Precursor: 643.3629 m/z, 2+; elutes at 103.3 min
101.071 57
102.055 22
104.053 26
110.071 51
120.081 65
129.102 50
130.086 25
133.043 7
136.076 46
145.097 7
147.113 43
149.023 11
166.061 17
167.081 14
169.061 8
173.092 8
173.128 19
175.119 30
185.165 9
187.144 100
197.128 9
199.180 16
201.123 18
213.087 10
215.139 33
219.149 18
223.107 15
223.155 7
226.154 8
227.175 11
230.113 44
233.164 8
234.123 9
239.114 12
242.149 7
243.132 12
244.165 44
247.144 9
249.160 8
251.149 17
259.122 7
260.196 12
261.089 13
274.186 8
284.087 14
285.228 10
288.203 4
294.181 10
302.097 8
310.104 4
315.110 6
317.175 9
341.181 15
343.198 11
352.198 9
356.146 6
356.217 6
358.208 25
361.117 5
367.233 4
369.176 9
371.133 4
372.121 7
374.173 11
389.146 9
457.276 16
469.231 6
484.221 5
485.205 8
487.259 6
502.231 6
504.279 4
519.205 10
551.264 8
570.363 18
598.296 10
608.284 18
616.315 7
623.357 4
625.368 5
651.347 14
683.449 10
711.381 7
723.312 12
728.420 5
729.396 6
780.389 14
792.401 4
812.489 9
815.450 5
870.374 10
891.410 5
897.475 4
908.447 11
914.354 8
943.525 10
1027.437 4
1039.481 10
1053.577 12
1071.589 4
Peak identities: imm(Q) at 101.07; imm(E) at 102.06; imm(M) at 104.05; y1-H2O at 129.10; y1-NH3 at 130.09; y1 at 147.11; a2 at 187.14; b2-H2O at 197.13; b2 at 215.14; y2-H2O at 226.15; y2 at 244.17; y3-NH3 at 341.18; b3 at 343.20; internal EII at 356.22; y3 at 358.21; internal MEI at 374.17; internal QME at 389.15; y4 at 457.28; internal MEII at 487.26; internal LQME at 502.23; y5 at 570.36; y6 at 683.45; y7 at 812.49; y8 at 943.53; y9-H2O at 1053.58; y9 at 1071.59
Potential peptides:
1. TLQMEIIVNPK (confidence 99%)
Modifications: none
Error: +0.1 ppm
Share of listed intensity explained: 40%
Protein match: UTP--glucose-1-phosphate uridylyltransferase (A0A3Q0KM39)
Position in protein: 353-363
Taxon: Schistosoma mansoni
Neutral mass: 1284.711 Da
Probably mixed in: VFMQEFTEVR (2+), giving y1 at 175.12; b2 at 247.14; y2 at 274.19; y4 at 504.28; y5 at 651.35; y6 at 780.39; y7 at 908.45; y8 at 1039.48

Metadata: Taxon: Schistosoma mansoni. Protein cleavage by trypsin.